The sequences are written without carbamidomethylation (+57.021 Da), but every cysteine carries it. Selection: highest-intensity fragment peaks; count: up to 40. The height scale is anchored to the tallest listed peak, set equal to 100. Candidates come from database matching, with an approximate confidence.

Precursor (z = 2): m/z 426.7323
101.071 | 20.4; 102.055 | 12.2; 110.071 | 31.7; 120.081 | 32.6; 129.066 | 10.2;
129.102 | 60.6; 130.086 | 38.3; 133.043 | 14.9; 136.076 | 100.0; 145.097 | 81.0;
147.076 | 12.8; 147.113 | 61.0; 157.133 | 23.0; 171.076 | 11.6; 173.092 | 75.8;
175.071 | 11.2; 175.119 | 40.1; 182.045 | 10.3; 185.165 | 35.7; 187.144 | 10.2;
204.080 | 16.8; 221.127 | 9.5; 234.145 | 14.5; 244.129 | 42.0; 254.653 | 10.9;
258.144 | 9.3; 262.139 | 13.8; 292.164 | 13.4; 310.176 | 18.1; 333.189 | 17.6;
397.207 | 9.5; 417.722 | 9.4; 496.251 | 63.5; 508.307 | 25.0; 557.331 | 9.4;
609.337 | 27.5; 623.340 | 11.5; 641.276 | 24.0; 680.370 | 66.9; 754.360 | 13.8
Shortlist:
- TAAIYASR - 0.99
PTMs: none; Chemical formula: C37H61N11O12; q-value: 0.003; Peptide ends: one end was not made by the enzyme
What each peak is:
- imm. Y, 136.076
- a2, 145.097
- b2, 173.092
- y1, 175.119
- b3, 244.129
- y3, 333.189
- p-H2O++, 417.722
- y4, 496.251
- y5, 609.337
- y6, 680.370

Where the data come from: The biological material was derived from Arabidopsis thaliana. Sample conditions: material: anthers; time: flower stage 12-15; genotype: QQS overexpression (35S:QQS-Flag); extract: anti-FLAG immunoprecipitation. The protein sample was treated with trypsin for digestion. Spectra from LTQ, fragmentation method HCD.